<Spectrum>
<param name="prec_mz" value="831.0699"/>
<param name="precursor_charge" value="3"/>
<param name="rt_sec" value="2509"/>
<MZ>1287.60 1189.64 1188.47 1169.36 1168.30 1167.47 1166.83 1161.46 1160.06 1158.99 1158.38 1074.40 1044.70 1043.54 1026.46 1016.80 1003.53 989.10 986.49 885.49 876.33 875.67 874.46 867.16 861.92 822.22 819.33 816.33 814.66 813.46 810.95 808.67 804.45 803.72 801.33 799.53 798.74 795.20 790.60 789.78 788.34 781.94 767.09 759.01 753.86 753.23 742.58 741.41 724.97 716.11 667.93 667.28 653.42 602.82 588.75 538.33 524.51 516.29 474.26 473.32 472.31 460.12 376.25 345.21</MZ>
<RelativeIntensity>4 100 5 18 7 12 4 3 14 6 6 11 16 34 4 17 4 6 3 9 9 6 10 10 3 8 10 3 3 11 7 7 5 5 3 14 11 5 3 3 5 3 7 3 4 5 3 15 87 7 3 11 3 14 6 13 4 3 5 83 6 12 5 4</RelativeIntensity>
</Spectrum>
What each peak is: 345.21 = b1; 460.12 = b2; 516.29 = y4; 538.33 = b5++; 602.82 = b6++; 667.28 = b7++; 724.97 = b8++; 741.41 = y6; 742.58 = y6 13C; 799.53 = b3-H2O; 867.16 = b12-H2O++; 876.33 = b12++; 885.49 = y8; 986.49 = y9; 1016.80 = y16++; 1043.54 = y10; 1044.70 = y10 13C; 1074.40 = y17++; 1158.99 = b17++; 1287.60 = y12
ID: [+229.1629]-DDK[+229.1629]EEEEDGTGSPQLNNR
Match probability: 99%
Modifications: a TMT 6/10/11-plex tag on the N-terminus and a TMT 6/10/11-plex tag on K3 | Elemental formula: C95[13C]8H165N27[15N]2O42 | Calculated monoisotopic mass: 2490.1876 Da | Precursor mass error: +0.1 ppm | Measured neutral mass: 2490.188 Da | Order not fixed by the main ion series: K3-E5, G11-S12, P13-Q14, L15-N17

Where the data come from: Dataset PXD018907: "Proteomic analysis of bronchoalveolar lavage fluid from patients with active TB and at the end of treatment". The sample was taken from Homo sapiens. Sample details: material: bronchoalveolar lavage fluid supernatant; mixed groups: active TB pretreatment and end of treatment in one TMT set; extract: albumin and IgG depleted, C18 StageTip fractionated peptides; fraction: fraction 1. The sample was digested using trypsin. The mass spectrometer used was Orbitrap Fusion Lumos, with CID as the fragmentation method. Fragment m/z values are accurate only to about 0.5.